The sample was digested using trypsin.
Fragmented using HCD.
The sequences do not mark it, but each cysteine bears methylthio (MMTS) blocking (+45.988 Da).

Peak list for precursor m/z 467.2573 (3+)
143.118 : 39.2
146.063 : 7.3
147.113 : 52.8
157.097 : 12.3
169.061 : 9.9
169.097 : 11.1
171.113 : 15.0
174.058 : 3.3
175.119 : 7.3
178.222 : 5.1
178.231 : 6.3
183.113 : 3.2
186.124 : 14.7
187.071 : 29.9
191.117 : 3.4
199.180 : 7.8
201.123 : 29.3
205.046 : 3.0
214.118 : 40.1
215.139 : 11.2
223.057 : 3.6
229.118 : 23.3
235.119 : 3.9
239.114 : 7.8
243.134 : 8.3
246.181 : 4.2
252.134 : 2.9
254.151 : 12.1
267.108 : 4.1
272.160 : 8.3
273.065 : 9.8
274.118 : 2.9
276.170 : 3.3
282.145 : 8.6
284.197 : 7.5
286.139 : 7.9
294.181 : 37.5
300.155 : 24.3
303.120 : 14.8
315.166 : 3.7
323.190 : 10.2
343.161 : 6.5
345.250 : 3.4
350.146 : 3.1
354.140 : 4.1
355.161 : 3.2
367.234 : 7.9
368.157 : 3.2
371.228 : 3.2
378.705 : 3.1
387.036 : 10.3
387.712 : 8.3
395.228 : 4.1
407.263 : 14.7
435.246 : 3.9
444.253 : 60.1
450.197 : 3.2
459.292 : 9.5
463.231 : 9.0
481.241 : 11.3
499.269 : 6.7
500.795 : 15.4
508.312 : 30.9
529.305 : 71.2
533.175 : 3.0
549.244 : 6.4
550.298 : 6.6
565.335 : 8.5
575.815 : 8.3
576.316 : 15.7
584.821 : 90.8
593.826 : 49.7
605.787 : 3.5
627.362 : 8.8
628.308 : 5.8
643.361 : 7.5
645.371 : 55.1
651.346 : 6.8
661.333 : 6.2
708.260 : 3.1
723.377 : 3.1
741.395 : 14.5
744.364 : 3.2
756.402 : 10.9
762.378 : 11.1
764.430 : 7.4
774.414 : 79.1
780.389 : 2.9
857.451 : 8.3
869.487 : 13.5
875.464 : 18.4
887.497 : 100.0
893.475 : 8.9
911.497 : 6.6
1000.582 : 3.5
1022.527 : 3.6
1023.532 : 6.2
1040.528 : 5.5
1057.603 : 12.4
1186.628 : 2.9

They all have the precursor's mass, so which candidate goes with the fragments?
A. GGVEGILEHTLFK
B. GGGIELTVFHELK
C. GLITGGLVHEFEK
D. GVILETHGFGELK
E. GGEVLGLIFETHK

A, which is GGVEGILEHTLFK. Count the b and y ions that match: 18 for A, 2 for B, 3 for C, 2 for D and 10 for E.

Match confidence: 0.99
Assigned peaks: y7 at 887.497; y10-H2O 2+ at 584.821; y6 at 774.414; y9 2+ at 529.305; y7 2+ at 444.253; y5 at 645.371; y1 at 147.113; y10 2+ at 593.826; b3 at 214.118; int GI-CO at 143.118; y2 at 294.181; y4 at 508.312; int EG at 187.071; int VE-CO at 201.123; int EGI at 300.155; int VE at 229.118; y8 2+ at 500.795; int GI at 171.113; a3 at 186.124; y3 at 407.263; y7-H2O at 869.487; y9 at 1057.603; int GV at 157.097; int LEHT at 481.241; int TL at 215.139; y6-H2O at 756.402; y5 2+ at 323.190; int EG-H2O at 169.061; y5-H2O at 627.362; int EGI-H2O at 282.145; y6 2+ at 387.712; int LE at 243.134; int GVE at 286.139; int HT at 239.114; int GIL at 284.197; y11 2+ at 643.361; int HTLF at 499.269; b4 at 343.161; int EH at 267.108; y7-H2O 2+ at 435.246; a4 at 315.166; y8 at 1000.582; y2-H2O at 276.170; int EHT at 368.157; int EHT-H2O at 350.146; y6-H2O 2+ at 378.705